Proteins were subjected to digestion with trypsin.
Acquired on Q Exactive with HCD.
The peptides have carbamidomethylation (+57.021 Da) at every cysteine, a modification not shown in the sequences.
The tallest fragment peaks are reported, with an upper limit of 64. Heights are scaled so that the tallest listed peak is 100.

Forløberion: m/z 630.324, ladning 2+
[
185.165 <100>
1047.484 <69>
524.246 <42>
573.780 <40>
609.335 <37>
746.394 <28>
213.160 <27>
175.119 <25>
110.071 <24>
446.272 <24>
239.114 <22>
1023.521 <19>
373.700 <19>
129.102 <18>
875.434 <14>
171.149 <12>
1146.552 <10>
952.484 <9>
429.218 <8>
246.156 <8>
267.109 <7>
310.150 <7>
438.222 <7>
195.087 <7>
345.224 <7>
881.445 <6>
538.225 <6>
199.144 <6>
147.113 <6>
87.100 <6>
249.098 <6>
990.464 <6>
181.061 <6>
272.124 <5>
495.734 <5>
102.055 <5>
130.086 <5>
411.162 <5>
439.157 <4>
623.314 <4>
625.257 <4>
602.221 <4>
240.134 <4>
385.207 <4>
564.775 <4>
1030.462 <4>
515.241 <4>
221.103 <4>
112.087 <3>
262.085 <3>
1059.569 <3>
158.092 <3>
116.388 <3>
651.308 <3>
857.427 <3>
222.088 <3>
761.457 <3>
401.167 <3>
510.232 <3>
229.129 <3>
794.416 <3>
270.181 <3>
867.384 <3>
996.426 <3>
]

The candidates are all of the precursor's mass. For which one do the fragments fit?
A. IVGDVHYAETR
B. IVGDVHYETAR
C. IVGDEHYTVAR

C, i.e. IVGDEHYTVAR.

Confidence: firm, 99%
Fragment matches: E immonium (102.06); H immonium (110.07); R-NH3 immonium (112.09); y1-NH3 (158.09); y1 (175.12); a2 (185.17); b2 (213.16); y2-NH3 (229.13); y2 (246.16); EH-H2O internal (249.10); EH internal (267.11); b3 (270.18); VGD internal (272.12); y3 (345.22); y6^2+ (373.70); b4 (385.21); VGDE internal (401.17); y7-H2O^2+ (429.22); y7^2+ (438.22); GDEH internal (439.16); y4 (446.27); y8^2+ (495.73); y9-H2O^2+ (515.24); y9^2+ (524.25); y10-H2O^2+ (564.78); y10^2+ (573.78); y5 (609.34); a6 (623.31); b6 (651.31); y6 (746.39); y7-H2O (857.43); y7 (875.43); y8 (990.46); y9-NH3 (1030.46); y9 (1047.48); y10 (1146.55)
Likely interfering peptide: THAASGITNFSR/2 at m/z 631.32, with b2 (239.11); b3 (310.15); y7 (794.42); y8 (881.45); y9 (952.48); y10 (1023.52)